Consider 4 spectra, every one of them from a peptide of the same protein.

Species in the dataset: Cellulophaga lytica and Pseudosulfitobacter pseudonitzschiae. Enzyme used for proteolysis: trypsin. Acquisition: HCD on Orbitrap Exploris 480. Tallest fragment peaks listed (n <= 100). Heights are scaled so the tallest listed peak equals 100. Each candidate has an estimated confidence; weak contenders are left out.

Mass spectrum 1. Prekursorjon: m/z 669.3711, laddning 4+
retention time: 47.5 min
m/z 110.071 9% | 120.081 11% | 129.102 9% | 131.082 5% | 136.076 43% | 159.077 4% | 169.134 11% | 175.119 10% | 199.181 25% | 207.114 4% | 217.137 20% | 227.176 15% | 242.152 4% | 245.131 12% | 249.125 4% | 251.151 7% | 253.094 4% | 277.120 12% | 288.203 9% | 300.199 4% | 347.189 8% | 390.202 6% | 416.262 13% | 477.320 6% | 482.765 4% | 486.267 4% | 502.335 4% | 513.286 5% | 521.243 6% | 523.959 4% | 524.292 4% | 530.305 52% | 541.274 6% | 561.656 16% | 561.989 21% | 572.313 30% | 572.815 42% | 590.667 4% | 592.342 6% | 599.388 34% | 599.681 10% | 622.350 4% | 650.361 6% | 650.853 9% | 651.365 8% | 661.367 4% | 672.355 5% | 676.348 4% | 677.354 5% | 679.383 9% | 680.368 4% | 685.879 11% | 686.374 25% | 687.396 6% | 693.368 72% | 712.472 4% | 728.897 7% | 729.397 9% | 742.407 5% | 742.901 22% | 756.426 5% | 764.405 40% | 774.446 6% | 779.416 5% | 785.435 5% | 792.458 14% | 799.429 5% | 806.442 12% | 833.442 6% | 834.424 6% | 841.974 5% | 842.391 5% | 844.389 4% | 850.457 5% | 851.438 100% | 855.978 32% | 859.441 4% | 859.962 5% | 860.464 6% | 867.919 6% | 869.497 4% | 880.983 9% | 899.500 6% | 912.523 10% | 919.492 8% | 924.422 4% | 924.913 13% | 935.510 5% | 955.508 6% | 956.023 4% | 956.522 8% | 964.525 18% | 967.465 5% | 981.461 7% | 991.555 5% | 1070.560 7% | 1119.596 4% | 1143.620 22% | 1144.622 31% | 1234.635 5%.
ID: LIIHDSIYDKVKDAVISAYNQLR
Confidence: very strong
Interpreted peaks:
* 175.119 = y1
* 288.203 = y2
* 416.262 = y3
* 530.305 = y4
* 693.368 = y5
* 347.189 = y5(2+)
* 764.405 = y6
* 851.438 = y7
* 964.525 = y8
* 482.765 = y8(2+)
* 860.464 = y15(2+)
* 227.176 = b2
* 477.320 = b4
* 592.342 = b5
* 679.383 = b6
* 792.458 = b7
* 1070.560 = b9
* 806.442 = b14(2+)
* 855.978 = b15(2+)
* 912.523 = b16(2+)
* 956.023 = b17(2+)
* 991.555 = b18(2+)
* 661.367 = b18(3+)
* 513.286 = y4-NH3
* 676.348 = y5-NH3
* 680.368 = y12-H2O(2+)
* 774.446 = b7-H2O
* 199.181 = a2
* 131.082 = SA-CO internal
* 159.077 = SA internal
* 242.152 = QL internal
* 251.151 = IH internal
* 253.094 = HD internal
* 110.071 = Imm-H
* 136.076 = Imm-Y

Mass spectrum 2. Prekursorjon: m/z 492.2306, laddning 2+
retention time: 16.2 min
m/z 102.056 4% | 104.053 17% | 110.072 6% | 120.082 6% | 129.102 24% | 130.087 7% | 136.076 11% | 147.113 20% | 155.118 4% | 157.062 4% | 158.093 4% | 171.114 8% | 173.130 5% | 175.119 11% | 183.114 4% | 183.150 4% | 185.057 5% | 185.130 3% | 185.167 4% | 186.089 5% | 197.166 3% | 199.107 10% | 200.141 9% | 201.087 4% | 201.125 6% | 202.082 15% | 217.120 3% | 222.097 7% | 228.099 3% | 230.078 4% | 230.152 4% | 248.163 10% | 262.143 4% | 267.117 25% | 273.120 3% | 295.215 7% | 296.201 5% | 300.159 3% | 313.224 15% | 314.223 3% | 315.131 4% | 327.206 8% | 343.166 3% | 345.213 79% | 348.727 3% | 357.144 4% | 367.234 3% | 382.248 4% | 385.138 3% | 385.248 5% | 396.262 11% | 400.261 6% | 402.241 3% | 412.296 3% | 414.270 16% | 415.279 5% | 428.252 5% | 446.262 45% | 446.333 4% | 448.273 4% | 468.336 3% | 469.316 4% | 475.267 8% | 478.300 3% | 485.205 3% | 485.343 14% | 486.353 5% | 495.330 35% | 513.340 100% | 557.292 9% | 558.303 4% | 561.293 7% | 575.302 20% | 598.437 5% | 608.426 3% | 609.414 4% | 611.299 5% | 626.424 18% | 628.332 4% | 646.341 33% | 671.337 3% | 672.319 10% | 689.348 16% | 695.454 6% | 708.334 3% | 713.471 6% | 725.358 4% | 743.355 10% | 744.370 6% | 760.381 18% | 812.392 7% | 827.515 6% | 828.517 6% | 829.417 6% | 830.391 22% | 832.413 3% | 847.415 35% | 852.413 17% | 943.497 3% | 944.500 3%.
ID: MYQDALDK
Confidence: very strong
Interpreted peaks:
* 147.113 = y1
* 262.143 = y2
* 446.262 = y4
* 561.293 = y5
* 689.348 = y6
* 852.413 = y7
* 129.102 = y1-H2O
* 130.087 = y1-NH3
* 428.252 = y4-H2O
* 671.337 = y6-H2O
* 672.319 = y6-NH3
* 267.117 = a2
* 104.053 = Imm-M
* 136.076 = Imm-Y
Another precursor seems to contribute: KAITVISNAETPTK/3 at m/z 491.62, with b2 200.141, y2 248.163, b3 313.224, y3 345.213, b4 414.270, b5 513.340, y5 575.302, b6 626.424, y6 646.341, y7 760.381, y8 847.415

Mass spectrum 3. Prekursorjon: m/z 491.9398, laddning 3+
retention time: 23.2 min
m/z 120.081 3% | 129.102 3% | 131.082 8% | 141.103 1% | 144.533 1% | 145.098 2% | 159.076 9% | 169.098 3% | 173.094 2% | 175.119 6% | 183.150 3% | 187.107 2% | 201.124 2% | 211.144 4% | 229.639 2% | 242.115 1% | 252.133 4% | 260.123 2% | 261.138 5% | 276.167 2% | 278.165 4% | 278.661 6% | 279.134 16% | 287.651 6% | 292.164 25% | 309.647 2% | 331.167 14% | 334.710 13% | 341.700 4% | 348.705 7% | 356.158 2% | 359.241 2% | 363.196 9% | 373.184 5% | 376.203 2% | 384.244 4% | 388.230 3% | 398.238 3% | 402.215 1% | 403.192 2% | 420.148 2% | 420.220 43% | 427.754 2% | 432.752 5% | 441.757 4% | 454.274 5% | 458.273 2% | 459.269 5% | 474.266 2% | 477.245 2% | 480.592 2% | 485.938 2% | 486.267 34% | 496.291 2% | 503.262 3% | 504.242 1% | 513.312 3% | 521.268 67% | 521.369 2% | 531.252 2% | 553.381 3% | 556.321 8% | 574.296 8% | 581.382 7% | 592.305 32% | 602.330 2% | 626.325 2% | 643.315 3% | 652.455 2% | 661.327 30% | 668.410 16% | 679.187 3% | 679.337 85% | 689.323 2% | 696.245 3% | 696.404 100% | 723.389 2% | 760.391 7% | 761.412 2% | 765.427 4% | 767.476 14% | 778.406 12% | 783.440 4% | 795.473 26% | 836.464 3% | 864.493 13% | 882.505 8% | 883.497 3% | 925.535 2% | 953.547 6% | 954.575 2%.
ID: DTRIPLVSATGSTR
Confidence: very strong
Interpreted peaks:
* 175.119 = y1
* 276.167 = y2
* 363.196 = y3
* 420.220 = y4
* 521.268 = y5
* 261.138 = y5(2+)
* 592.305 = y6
* 679.337 = y7
* 778.406 = y8
* 373.184 = b3
* 486.267 = b4
* 292.164 = b5(2+)
* 696.404 = b6
* 348.705 = b6(2+)
* 795.473 = b7
* 398.238 = b7(2+)
* 882.505 = b8
* 441.757 = b8(2+)
* 953.547 = b9
* 403.192 = y4-NH3
* 503.262 = y5-H2O
* 504.242 = y5-NH3
* 252.133 = y5-H2O(2+)
* 574.296 = y6-H2O
* 287.651 = y6-H2O(2+)
* 661.327 = y7-H2O
* 331.167 = y7-H2O(2+)
* 760.391 = y8-H2O
* 356.158 = b3-NH3
* 864.493 = b8-H2O
* 432.752 = b8-H2O(2+)
* 458.273 = a4
* 668.410 = a6
* 767.476 = a7
* 485.938 = precursor-H2O(3+)
* 131.082 = SA-CO internal
* 145.098 = AT-CO internal
* 159.076 = SA internal
* 169.098 = VS-H2O internal
* 173.094 = AT internal
* 183.150 = IP-CO internal
* 187.107 = VS internal
* 211.144 = IP internal
* 242.115 = SAT-H2O internal
* 260.123 = SAT internal

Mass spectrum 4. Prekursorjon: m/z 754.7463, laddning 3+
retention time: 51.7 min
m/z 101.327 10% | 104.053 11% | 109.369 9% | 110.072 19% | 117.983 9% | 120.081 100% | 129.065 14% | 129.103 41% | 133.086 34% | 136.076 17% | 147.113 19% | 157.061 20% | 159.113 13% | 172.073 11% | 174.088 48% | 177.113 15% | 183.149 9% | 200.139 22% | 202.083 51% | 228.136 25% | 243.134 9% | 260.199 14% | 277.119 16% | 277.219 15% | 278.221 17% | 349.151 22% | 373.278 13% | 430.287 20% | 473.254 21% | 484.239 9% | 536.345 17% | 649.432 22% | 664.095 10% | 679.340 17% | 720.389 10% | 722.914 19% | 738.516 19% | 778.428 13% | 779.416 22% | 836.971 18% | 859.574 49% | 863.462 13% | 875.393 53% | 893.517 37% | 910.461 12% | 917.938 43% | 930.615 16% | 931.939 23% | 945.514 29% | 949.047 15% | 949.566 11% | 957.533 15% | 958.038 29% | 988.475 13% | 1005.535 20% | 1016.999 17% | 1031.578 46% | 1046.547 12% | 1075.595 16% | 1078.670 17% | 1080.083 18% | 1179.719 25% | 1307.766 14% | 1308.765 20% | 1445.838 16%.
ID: NSFEIVQHETFAPILYLLK
Confidence: very strong
Interpreted peaks:
* 147.113 = y1
* 260.199 = y2
* 373.278 = y3
* 536.345 = y4
* 649.432 = y5
* 859.574 = y7
* 430.287 = y7(2+)
* 930.615 = y8
* 1307.766 = y11
* 722.914 = y12(2+)
* 957.533 = y16(2+)
* 202.083 = b2
* 349.151 = b3
* 129.103 = y1-H2O
* 778.428 = y13-NH3(2+)
* 174.088 = a2
* 110.072 = Imm-H
* 120.081 = Imm-F
* 136.076 = Imm-Y
* 958.038 = y16(2+) isotope
* 1308.765 = y11 isotope

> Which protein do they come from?
aldehyde dehydrogenase (NAD(+)) (Celly_1128, F0RFK8, Cellulophaga lytica).

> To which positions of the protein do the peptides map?
DTRIPLVSATGSTR (237-250), LIIHDSIYDKVKDAVISAYNQLR (309-331), MYQDALDK (353-360), NSFEIVQHETFAPILYLLK (395-413).

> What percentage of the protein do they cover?
Residues covered: 64; residues in the protein: 517; coverage: 12%.